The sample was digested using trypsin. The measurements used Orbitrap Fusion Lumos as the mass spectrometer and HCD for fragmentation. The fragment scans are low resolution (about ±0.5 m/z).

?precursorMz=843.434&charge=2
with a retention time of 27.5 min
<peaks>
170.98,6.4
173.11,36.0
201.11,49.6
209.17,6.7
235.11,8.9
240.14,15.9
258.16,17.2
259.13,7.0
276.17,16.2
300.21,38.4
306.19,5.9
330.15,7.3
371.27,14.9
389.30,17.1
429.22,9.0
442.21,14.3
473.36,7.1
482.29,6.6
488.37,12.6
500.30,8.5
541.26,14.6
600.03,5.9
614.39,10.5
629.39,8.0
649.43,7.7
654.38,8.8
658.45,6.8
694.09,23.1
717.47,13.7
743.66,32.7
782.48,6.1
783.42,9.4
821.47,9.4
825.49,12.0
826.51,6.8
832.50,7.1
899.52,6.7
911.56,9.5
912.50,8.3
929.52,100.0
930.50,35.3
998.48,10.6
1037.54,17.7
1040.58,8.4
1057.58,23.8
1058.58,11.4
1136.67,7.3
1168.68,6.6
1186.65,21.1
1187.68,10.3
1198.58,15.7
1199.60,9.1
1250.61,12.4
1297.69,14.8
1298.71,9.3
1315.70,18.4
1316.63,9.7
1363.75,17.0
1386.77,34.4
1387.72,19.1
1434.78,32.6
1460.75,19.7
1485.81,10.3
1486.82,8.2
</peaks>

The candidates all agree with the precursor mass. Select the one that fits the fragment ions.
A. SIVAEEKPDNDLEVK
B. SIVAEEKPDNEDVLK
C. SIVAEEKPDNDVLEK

Answer: C

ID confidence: very high, 99%
Explained peaks:
a2	173.11
b2	201.11
y2-18	258.16
y2	276.17
b3	300.21
b4	371.27
y3	389.30
b5-18	482.29
y4	488.37
b5	500.30
b11^2	600.03
b6	629.39
y11^2	658.45
y12^2	694.09
y6	717.47
y13^2	743.66
y7	832.50
y8-18	911.56
y8	929.52
y8 M+1	930.50
y9-17	1040.58
y9	1057.58
y9 M+1	1058.58
y10-18	1168.68
y10	1186.65
y10 M+1	1187.68
b11	1198.58
b11 M+1	1199.60
b12	1297.69
b12 M+1	1298.71
y11	1315.70
y11 M+1	1316.63
y12	1386.77
y12 M+1	1387.72
y13	1485.81
y13 M+1	1486.82